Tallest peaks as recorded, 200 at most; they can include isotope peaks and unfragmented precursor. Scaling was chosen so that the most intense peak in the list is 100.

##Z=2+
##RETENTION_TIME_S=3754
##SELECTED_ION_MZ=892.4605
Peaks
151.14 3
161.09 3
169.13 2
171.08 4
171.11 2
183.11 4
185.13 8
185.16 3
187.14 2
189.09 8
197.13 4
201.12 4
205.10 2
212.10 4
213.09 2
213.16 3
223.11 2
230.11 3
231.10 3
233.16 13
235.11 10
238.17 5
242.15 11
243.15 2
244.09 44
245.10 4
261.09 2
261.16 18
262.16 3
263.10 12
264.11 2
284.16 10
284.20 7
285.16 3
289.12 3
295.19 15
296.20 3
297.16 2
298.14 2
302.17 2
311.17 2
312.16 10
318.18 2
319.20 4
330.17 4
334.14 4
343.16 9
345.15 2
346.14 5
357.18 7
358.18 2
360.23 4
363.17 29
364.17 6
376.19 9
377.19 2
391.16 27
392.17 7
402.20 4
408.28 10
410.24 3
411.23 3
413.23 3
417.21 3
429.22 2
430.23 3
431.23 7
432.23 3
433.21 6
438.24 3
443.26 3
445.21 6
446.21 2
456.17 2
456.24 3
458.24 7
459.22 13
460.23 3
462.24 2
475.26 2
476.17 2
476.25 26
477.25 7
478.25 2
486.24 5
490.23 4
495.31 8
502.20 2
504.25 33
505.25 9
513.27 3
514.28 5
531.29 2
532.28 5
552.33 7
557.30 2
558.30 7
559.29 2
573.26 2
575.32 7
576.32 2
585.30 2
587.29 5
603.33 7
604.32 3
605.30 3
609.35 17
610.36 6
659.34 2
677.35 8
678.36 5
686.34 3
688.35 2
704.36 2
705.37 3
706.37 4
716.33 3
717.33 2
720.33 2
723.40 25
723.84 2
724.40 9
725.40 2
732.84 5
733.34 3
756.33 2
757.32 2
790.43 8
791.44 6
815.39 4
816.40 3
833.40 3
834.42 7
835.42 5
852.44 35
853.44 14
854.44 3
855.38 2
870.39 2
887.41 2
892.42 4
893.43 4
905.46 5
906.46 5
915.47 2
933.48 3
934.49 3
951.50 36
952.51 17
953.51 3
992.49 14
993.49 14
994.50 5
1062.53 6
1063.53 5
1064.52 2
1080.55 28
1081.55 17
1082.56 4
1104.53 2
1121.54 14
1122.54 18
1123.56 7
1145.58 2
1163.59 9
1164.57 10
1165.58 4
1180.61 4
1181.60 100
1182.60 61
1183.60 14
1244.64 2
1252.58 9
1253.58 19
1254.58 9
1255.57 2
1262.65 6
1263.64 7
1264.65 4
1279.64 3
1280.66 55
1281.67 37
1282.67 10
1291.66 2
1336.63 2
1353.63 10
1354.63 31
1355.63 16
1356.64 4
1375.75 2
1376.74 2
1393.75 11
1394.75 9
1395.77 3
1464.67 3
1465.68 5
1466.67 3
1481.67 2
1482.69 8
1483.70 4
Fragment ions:
y1: 151.14
y2: 238.17
y3: 295.19
y4: 408.28
y5: 495.31
y6: 552.33
y7: 609.35
y8: 723.40
y9: 852.44
y10: 951.50
y10^2: 476.25
y11: 1080.55
y12: 1181.60
y13: 1280.66
y14: 1393.75
b3: 244.09
b4: 391.16
b5: 504.25
b7: 704.36
b8: 833.40
y8-17: 706.37
y9-18: 834.42
y11-18: 1062.53
y12-18: 1163.59
y12-17: 1164.57
y13-18: 1262.65
y13-17: 1263.64
y14-18: 1375.75
b5-18: 486.24
b6-18: 585.30
b8-18: 815.39
a4: 363.17
internal LG: 171.11
internal VT-18: 183.11
internal LV-28: 185.16
internal VT: 201.12
internal TE-18: 213.09
internal LV: 213.16
internal TE: 231.10
internal FL-28: 233.16
internal DF-28: 235.11
internal FL: 261.16
internal DF: 263.10
internal VTE-18: 312.16
internal VTE: 330.17
internal ADF: 334.14
internal VEN: 343.16
internal FLV: 360.23
internal DFL: 376.19
internal DFLV: 475.26
b3 isotope: 245.10
internal FL isotope: 262.16
internal DF isotope: 264.11
y3 isotope: 296.20
a4 isotope: 364.17
internal DFL isotope: 377.19
b4 isotope: 392.17
b5 isotope: 505.25
y7 isotope: 610.36
y8 isotope: 724.40
y8 2nd isotope: 725.40
b8-18 isotope: 816.40
y9 isotope: 853.44
y9 2nd isotope: 854.44
y10 isotope: 952.51
y10 2nd isotope: 953.51
y11-18 isotope: 1063.53
y11 isotope: 1081.55
y11 2nd isotope: 1082.56
y12-17 isotope: 1165.58
y12 isotope: 1182.60
y12 2nd isotope: 1183.60
y13-17 isotope: 1264.65
y13 isotope: 1281.67
y13 2nd isotope: 1282.67
y14 isotope: 1394.75
y14 2nd isotope: 1395.77
Candidates, best first:
#1 GADFLVTEVENGGSLGSK(+4) (99%)
PTMs: a SILAC label on K18; Precursor error: +7.1 ppm; Share of listed intensity explained: 63%; Bonds covered: 15 of 17; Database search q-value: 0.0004; Protein's organism: Homo sapiens; Residues the ladder does not order: G1-D3

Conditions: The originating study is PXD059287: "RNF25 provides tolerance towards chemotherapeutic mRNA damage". Sample origin: Homo sapiens. Sample details: strain: HAP1; material: cells; dose: 5 µM; time: 4 hours; extract: diGly (ubiquitin remnant) peptide enrichment. The proteins were cleaved with trypsin. Which instrument and fragmentation? Q Exactive Plus and HCD.